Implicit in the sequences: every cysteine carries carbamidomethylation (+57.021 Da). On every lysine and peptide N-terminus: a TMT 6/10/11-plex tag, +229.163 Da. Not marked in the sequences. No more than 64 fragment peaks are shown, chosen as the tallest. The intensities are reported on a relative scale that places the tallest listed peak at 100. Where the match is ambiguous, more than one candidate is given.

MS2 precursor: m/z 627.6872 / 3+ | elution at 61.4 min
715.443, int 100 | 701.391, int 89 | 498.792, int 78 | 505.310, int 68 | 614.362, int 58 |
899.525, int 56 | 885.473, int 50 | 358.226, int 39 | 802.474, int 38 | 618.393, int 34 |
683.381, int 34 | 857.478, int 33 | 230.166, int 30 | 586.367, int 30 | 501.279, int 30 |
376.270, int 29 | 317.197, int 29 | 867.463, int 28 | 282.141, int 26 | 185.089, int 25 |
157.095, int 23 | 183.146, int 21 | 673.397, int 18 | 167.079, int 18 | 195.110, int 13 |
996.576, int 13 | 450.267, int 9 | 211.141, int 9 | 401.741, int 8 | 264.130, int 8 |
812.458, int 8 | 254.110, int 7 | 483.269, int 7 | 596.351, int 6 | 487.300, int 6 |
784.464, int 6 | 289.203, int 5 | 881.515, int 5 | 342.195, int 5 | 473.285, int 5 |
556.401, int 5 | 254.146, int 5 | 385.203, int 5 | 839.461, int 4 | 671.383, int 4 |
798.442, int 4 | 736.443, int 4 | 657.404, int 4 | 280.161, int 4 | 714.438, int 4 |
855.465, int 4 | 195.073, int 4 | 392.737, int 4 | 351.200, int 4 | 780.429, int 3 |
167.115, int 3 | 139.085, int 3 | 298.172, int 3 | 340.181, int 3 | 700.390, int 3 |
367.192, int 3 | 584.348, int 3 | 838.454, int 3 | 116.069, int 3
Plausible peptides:
1) SPSLSPSPPSPIEK, 99%
Chemical formula: C79[13C]8H143N17[15N]2O26
Theoretical neutral mass: 1880.0661 Da
Precursor error: -14.0 ppm
Explained intensity: 93%
Bonds covered: 12 of 13
Source protein: Microtubule-associated protein 1B (Map1b, P14873)
Organism: Mus musculus
Residues the ladder does not order: P2-S3
Annotated peaks:
int(PS-28): 157.095
int(PS-18): 167.079
int(PP-28): 167.115
int(PI-28): 183.146
int(PS): 185.089
int(PP): 195.110
int(PI): 211.141
whole tag: 230.166
int(PSP-18): 264.130
int(PSL-18): 280.161
int(PSP): 282.141
a1: 289.203
int(PSL): 298.172
b1: 317.197
int(PIE): 340.181
y4^2+: 358.226
y1: 376.270
int(PSLS): 385.203
y5-18^2+: 392.737
y5^2+: 401.741
y6^2+: 450.267
a3: 473.285
b3-18: 483.269
y2-18: 487.300
y7^2+: 498.792
b3: 501.279
y2: 505.310
a4: 586.367
b4-18: 596.351
b4: 614.362
y3: 618.393
a5: 673.397
b5-18: 683.381
b5: 701.391
y4: 715.443
b6-18: 780.429
y5-18: 784.464
b6: 798.442
y5: 802.474
a7: 857.478
b7-18: 867.463
y6-18: 881.515
b7: 885.473
y6: 899.525
y7: 996.576

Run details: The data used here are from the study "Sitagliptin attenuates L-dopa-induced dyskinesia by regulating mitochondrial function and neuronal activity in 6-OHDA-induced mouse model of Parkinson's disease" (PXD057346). The specimen is from Mus musculus. Experimental condition: run type: fraction series; material: striatum; mixed conditions: vehicle + L-dopa and sitagliptin + L-dopa; fraction: fraction 01. Proteins were proteolysed with trypsin. Setup: Orbitrap Exploris 240, HCD.